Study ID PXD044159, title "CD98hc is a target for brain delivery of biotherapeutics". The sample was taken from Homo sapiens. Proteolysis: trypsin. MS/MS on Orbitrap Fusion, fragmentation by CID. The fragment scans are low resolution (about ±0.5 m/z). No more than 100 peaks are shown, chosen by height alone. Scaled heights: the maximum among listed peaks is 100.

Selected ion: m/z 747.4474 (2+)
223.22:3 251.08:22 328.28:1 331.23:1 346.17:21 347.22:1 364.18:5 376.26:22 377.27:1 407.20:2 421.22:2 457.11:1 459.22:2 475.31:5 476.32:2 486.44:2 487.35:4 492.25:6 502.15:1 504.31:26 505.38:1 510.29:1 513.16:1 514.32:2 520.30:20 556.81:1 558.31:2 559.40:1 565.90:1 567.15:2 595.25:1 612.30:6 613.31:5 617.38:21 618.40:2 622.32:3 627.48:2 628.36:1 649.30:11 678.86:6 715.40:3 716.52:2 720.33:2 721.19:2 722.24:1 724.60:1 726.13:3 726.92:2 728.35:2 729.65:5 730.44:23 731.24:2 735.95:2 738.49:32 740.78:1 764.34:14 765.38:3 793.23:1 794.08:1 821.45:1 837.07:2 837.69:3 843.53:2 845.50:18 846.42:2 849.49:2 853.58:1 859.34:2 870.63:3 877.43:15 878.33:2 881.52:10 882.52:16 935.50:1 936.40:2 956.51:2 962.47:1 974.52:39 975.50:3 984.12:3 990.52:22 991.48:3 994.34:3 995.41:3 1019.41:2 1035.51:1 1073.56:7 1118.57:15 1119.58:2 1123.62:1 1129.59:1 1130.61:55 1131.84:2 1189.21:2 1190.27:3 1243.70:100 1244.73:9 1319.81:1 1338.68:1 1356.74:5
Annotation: y1 +K(tmt) = 376.26, y2 +Q = 504.31, y3 +L = 617.38, y4 +L = 730.44, y5 +D = 845.50, y6 +E = 974.52, y7 +V = 1073.56, y8 +G = 1130.61, y9 +L = 1243.70, y9++ = 622.32, y10 +L = 1356.74, y10++ = 678.86, b2 +HL = 251.08, b3 +L = 364.18, b4 +G = 421.22, b5 +V = 520.30, b6 +E = 649.30, b7 +D = 764.34, b8 +L = 877.43, b9 +L = 990.52, b10 +Q = 1118.57, y2-NH3 = 487.35, y6-H2O = 956.51, b3-H2O = 346.17, b8-H2O = 859.34, a2 = 223.22, a5 = 492.25, parent-H2O++ = 738.49, y1 iso1 = 377.27, y2 iso1 = 505.38, y3 iso1 = 618.40, y4 iso1 = 731.24, b7 iso1 = 765.38, y5 iso1 = 846.42, b8 iso1 = 878.33, y6 iso1 = 975.50, b9 iso1 = 991.48, b10 iso1 = 1119.58, y9 iso1 = 1244.73
Call: HLLGVEDLLQK(tmt) (firm, 99%)
Mods: a TMT 6/10/11-plex tag on K11 | Elemental formula: C65[13C]4H117N16[15N]O19 | Calculated monoisotopic mass: 1492.8816 Da | Mass error: -0.9 ppm | Bond coverage: 10 of 10 | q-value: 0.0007 | From protein: Spectrin beta chain, non-erythrocytic 1 (SPTBN1, Q01082) | Residues: 559-569 | Taxon: Homo sapiens | Precursor neutral mass: 1492.880 Da